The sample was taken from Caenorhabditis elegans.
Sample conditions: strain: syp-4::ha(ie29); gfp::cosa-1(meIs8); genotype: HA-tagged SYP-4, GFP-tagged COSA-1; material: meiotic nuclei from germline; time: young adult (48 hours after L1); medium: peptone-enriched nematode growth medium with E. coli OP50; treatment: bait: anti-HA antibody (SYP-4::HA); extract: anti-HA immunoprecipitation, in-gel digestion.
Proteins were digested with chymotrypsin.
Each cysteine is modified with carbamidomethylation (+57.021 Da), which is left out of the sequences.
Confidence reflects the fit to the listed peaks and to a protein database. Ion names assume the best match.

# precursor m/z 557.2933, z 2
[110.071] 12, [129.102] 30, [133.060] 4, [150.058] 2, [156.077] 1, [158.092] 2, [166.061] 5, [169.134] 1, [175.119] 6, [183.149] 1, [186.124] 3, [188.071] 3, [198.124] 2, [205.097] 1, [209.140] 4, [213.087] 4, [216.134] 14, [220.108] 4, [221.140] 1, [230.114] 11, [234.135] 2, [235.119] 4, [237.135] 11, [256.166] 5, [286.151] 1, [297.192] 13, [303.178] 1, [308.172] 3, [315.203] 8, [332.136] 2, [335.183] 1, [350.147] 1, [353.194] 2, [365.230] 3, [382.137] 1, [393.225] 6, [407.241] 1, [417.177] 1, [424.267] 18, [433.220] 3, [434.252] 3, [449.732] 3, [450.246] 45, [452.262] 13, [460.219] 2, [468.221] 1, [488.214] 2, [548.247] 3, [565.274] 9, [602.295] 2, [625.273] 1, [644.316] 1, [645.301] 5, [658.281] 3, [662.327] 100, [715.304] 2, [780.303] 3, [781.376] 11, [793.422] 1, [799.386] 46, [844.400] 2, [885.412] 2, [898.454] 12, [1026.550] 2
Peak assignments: [(175.119, "y_1"), (303.178, "y_3"), (450.246, "y_4"), (565.274, "y_5"), (662.327, "y_6"), (799.386, "y_7"), (898.454, "y_8"), (449.732, "y_8++"), (1026.550, "y_9"), (216.134, "b_2"), (315.203, "b_3"), (452.262, "b_4"), (158.092, "y_1-NH3"), (286.151, "y_3-NH3"), (433.220, "y_4-NH3"), (548.247, "y_5-NH3"), (644.316, "y_6-H2O"), (645.301, "y_6-NH3"), (781.376, "y_7-H2O"), (198.124, "b_2-H2O"), (297.192, "b_3-H2O"), (434.252, "b_4-H2O"), (424.267, "a_4"), (205.097, "internal FG"), (209.140, "internal VH-CO"), (213.087, "internal PD"), (235.119, "internal HP"), (237.135, "internal VH"), (350.147, "internal HPD"), (365.230, "internal KVH"), (417.177, "internal PDFG"), (488.214, "internal PDFGA"), (110.071, "imm H")]
Proposed sequence: SKVHPDFGAR
Confidence: 99%
Calculated mass: 1112.5727 Da | Share of listed intensity explained: 77% | Backbone bonds with an ion: 8 of 9 | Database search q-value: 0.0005 | Protein match: Peroxisomal catalase 1 (ctl-2, Q27487) | Observed mass: 1112.572 Da | Termini: one end was not made by the enzyme